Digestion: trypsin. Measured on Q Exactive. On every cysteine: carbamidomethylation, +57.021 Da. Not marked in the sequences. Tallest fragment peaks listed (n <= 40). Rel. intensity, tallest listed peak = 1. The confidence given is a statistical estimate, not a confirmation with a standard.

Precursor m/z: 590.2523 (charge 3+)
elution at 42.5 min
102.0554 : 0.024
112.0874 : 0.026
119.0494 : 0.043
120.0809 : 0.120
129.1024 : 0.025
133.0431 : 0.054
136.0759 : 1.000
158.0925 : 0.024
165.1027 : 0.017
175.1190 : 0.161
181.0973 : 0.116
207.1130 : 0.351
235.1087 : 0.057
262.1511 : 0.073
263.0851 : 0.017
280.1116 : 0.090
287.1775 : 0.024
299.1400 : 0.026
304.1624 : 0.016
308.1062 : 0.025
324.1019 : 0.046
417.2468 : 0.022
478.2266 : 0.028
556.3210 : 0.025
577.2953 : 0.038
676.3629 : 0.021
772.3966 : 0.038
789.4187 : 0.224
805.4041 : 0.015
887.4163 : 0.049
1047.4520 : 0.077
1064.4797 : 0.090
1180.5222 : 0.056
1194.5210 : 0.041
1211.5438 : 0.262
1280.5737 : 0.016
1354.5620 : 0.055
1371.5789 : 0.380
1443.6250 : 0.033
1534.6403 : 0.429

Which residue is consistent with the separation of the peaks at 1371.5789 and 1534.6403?
With a residue mass of 163.0633, tyrosine (Y) matches the gap of 163.0614.

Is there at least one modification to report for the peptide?
No, nothing to report.

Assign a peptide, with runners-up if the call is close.
AYYCFCDSERLER (confidence 99%)

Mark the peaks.
136.0759 [imm Y], 1534.6403 [y11], 1371.5789 [y10], 207.1130 [a2], 1211.5438 [y9], 789.4187 [y6], 175.1190 [y1], 120.0809 [imm F], 280.1116 [internal CF-CO], 1064.4797 [y8], 1047.4520 [y8-NH3], 235.1087 [b2], 1354.5620 [y10-NH3], 133.0431 [imm C(cam)], 887.4163 [y7-NH3], 324.1019 [internal YC], 1194.5210 [y9-NH3], 772.3966 [y6-NH3], 112.0874 [imm R-NH3], 556.3210 [y4-NH3], 308.1062 [internal CF], 102.0554 [imm E], 158.0925 [y1-NH3], 287.1775 [y4++], 417.2468 [y3], 304.1624 [y2]
Likely also present: TEKQFAEMEVVTDSR [z=3] - 262.1511 [y2], 478.2266 [y4], 577.2953 [y5], 676.3629 [y6], 805.4041 [y7]